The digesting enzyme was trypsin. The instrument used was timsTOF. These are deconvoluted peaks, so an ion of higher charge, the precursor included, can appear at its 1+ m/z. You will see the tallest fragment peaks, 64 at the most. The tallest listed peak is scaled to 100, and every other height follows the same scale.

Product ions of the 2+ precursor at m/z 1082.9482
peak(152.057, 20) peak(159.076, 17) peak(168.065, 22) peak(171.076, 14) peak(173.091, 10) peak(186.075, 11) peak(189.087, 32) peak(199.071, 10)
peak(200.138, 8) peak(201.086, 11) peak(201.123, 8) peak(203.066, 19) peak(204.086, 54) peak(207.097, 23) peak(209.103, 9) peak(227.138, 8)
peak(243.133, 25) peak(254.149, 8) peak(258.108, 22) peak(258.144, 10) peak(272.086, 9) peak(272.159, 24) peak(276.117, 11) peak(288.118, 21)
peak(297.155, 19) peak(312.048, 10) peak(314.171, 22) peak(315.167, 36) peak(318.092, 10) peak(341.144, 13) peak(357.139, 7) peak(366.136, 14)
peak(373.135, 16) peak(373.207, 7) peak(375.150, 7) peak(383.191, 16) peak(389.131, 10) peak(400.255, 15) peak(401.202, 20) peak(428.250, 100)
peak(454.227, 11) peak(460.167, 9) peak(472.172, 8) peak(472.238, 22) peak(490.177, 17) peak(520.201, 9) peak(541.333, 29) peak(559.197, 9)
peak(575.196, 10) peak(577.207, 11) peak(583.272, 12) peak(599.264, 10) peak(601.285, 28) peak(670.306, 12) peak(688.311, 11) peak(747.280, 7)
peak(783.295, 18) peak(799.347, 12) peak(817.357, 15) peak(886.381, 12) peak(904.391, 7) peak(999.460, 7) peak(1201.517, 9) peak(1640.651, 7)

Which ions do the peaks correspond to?
159.076 is b2, 189.087 is y2-H2O, 207.097 is y2, 254.149 is b3-H2O, 272.159 is b3, 276.117 is y3-H2O, 288.118 is int. AES, 314.171 is int. ALE, 318.092 is int. DSD, 373.207 is a4, 375.150 is int. TADS, 383.191 is b4-H2O, 389.131 is int. ADSD, 401.202 is b4, 454.227 is b5-H2O, 472.238 is b5, 583.272 is b6-H2O, 601.285 is b6, 670.306 is b7-H2O, 688.311 is b7, 783.295 is y8, 799.347 is b8-H2O, 817.357 is b8, 886.381 is b9-H2O, 904.391 is b9, 999.460 is b10-H2O, 1201.517 is b12-H2O

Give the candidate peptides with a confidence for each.
SALEAESESLDSYTADSDSTS [confident]

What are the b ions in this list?
b2, b3, b4, b5, b6, b7, b8 and b9.